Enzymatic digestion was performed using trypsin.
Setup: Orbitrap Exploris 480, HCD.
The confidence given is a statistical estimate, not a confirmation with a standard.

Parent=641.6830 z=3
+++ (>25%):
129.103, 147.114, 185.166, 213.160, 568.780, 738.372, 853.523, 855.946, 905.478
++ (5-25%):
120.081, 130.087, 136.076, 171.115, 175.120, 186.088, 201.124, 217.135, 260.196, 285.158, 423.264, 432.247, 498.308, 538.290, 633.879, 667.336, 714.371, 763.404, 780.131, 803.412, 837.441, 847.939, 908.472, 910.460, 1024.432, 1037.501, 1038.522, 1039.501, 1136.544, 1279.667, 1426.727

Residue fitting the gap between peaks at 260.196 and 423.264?
The spacing comes out at 163.068. That corresponds to tyrosine (Y), residue mass 163.063.

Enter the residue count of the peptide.
Number of residues: 17.

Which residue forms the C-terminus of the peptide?
Lysine, i.e. K.

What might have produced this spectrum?
1. IVGQVFNKEAVAEDYIK | 99%

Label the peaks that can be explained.
147.114  y1
260.196  y2
423.264  y3
538.290  y4
667.336  y5
738.372  y6
837.441  y7
908.472  y8
1037.501  y9
1279.667  y11
1426.727  y12
763.404  y13 2+
855.946  y15 2+
905.478  y16 2+
213.160  b2
129.103  y1-H2O
130.087  y1-NH3
185.166  a2
171.115  int AV
186.088  int GQ
285.158  int VGQ
120.081  immonium F
136.076  immonium Y

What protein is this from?
ABC transporter periplasmic binding domain protein (DEACI_0593, A0A8S0XV21), residues 164 to 180.